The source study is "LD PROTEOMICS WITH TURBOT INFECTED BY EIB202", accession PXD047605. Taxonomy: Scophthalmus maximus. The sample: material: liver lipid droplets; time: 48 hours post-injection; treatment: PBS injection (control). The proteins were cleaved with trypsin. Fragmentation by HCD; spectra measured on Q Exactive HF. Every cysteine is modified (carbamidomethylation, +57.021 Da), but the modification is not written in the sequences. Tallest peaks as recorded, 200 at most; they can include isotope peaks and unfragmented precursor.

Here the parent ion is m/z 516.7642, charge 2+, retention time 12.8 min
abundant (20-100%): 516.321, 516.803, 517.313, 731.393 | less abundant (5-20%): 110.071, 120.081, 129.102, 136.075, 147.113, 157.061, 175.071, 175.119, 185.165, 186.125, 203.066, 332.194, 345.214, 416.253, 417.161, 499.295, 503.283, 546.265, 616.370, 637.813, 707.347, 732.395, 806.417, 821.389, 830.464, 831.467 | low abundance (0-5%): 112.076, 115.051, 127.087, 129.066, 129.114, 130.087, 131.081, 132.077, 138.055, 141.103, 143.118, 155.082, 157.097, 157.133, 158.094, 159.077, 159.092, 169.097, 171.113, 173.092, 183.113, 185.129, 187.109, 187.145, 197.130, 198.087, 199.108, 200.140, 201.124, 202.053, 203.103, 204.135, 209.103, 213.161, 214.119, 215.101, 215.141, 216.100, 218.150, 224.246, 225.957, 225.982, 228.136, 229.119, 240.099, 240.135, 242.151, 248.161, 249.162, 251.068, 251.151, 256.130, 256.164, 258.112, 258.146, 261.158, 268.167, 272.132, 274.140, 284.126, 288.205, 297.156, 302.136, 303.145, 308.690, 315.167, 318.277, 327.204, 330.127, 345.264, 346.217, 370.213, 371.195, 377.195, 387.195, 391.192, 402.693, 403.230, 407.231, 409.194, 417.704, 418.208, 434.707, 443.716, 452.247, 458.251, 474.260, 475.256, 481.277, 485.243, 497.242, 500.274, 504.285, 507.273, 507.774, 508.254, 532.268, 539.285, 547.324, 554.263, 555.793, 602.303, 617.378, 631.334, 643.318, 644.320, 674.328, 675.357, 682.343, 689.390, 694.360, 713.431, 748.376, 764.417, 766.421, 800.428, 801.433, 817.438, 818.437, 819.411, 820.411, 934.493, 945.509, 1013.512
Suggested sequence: SDVDISAPTK
ID confidence: secure
Runners-up: none in contention
Mods: none
Formula: C43H73N11O18
Mass error: +0.3 ppm
Explained intensity: 30%
Cleavages seen: 8 of 9
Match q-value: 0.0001
Neutral mass: 1031.514 Da
Order not fixed by the main ion series: S1-D2
Annotated peaks: 147.113 y1, 248.161 y2, 345.214 y3, 416.253 y4, 503.283 y5, 616.370 y6, 308.690 y6^2+, 731.393 y7, 830.464 y8, 203.066 b2, 302.136 b3, 417.161 b4, 129.102 y1-18, 130.087 y1-17, 327.204 y3-18, 284.126 b3-18, 175.071 a2, 274.140 a3, 508.254 parent-17^2+, 256.130 int SAP, 346.217 y3 iso1, 504.285 y5 iso1, 617.378 y6 iso1, 732.395 y7 iso1, 831.467 y8 iso1